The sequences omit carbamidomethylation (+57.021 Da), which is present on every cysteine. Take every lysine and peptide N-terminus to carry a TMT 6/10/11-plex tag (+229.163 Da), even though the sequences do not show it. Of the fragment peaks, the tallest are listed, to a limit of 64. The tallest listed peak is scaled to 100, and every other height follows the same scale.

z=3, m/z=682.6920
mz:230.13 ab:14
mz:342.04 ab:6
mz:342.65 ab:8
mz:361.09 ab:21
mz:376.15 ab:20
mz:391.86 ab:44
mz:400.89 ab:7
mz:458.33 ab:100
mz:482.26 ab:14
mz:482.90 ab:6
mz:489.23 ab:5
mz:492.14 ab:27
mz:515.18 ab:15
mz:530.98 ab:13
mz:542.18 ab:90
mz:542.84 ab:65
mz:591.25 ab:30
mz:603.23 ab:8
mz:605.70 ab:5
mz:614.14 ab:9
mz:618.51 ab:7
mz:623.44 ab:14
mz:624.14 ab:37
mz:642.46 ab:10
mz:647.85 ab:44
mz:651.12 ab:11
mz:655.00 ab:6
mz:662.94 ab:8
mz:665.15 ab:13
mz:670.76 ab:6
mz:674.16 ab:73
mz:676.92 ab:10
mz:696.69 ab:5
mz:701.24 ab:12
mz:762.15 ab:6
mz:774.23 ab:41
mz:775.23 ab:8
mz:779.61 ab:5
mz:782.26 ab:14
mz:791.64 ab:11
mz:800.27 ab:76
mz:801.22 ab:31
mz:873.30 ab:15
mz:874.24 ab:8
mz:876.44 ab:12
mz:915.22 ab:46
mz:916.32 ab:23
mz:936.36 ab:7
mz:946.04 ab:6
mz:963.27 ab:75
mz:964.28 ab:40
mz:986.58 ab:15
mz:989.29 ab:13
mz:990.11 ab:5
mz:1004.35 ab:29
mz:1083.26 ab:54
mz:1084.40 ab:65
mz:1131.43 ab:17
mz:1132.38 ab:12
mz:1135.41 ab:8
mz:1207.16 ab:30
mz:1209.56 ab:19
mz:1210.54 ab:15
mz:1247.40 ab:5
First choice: DGLVSVYPAPQYQSHR
Reliability: 0.99
Mods: only the fixed ones; Molecular formula: C89[13C]4H141N24[15N]O27; Precursor mass error: +0.4 ppm; Cleavages seen: 8 of 15; Organism: Mus musculus
Peak annotations: 915.22 is y7, 458.33 is y7^2, 1083.26 is y9 +PA, 542.18 is y9^2, 624.14 is y10^2 +Y, 515.18 is b3 +DGL, 614.14 is b4 +V, 701.24 is b5 +S, 800.27 is b6 +V, 963.27 is b7 +Y, 482.26 is b7^2, 530.98 is b8^2 +P, 1131.43 is b9 +A, 936.36 is b15^2, 782.26 is b6-H2O, 605.70 is b10-H2O^2, 801.22 is b6 isotope, 916.32 is y7 isotope, 964.28 is b7 isotope, 1132.38 is b9 isotope

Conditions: Biological source: Mus musculus. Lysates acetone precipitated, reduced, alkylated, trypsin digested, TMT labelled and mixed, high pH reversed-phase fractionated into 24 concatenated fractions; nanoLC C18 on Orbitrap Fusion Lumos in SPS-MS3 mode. Proteolytic enzyme: trypsin. MS/MS fragmentation: CID. The fragment scans are low resolution (about ±0.5 m/z).